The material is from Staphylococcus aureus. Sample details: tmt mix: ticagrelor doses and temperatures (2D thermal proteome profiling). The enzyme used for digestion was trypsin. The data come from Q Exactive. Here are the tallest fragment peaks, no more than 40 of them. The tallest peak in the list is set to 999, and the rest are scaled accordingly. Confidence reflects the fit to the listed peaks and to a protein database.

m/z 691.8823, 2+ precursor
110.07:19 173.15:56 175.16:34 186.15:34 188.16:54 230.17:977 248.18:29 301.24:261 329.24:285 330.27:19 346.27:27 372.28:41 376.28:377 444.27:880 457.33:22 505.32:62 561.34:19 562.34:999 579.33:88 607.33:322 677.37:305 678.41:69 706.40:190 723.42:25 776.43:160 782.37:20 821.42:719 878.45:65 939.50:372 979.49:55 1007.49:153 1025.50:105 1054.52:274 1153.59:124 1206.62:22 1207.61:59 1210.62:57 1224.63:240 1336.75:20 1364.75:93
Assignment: [+229.1629]-VDYVDGEK[+229.1629]
Estimated confidence: 99%
Other candidates: none
Modified residues: a TMT 6/10/11-plex tag on the N-terminus and a TMT 6/10/11-plex tag on K8
Molecular formula: C56[13C]8H101N11[15N]2O20
Calculated monoisotopic mass: 1381.7495 Da
Share of listed intensity explained: 86%
Bonds covered: 7 of 7
Precursor neutral mass: 1381.750 Da
Order not shown by the fragments: none
Interpreted peaks: 230.17 cleaved tag | 301.24 a1+ | 329.24 b1+ | 376.28 y1+ | 444.27 b2+ | 505.32 y2+ | 562.34 y3+ | 579.33 a3+ | 607.33 b3+ | 677.37 y4+ | 678.41 a4+ | 706.40 b4+ | 776.43 y5+ | 821.42 b5+ | 878.45 b6+ | 939.50 y6+ | 979.49 a7+ | 1007.49 b7+ | 1054.52 y7+